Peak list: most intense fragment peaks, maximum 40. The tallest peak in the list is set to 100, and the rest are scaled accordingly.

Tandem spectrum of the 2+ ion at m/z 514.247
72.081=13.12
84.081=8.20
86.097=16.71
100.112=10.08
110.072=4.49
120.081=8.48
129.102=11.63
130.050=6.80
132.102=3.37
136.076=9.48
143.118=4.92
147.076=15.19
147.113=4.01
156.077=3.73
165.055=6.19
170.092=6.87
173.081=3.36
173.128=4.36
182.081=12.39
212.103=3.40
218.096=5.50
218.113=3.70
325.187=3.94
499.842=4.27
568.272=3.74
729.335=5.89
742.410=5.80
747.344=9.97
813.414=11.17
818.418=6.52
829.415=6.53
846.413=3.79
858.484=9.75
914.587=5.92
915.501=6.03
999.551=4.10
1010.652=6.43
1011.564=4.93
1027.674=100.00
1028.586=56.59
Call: TVRDGMSVY (good, 90%)
PTMs: none | Bond coverage: 2 of 8 | Source protein: Serine/threonine-protein kinase A-Raf (ARAF, P10398) | Position in protein: 34-42 | Organism: Homo sapiens | Precursor neutral mass: 1026.479 Da | Residues whose order the peaks leave open: T1-S7
Annotation: y1 = 182.081; b7 = 747.344; b8 = 846.413; b7-H2O = 729.335; a2 = 173.128; a8 = 818.418; V immonium = 72.081; Y immonium = 136.076

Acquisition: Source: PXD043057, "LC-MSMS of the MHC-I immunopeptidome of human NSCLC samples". Material from Homo sapiens was analysed. The sample: material: lung tumor tissue; clinical group: non-small cell lung carcinoma; extract: MHC class I immunoprecipitation (W6/32), eluted peptides. The samples were not digested with a protease. What were the spectra measured on? orbitrap.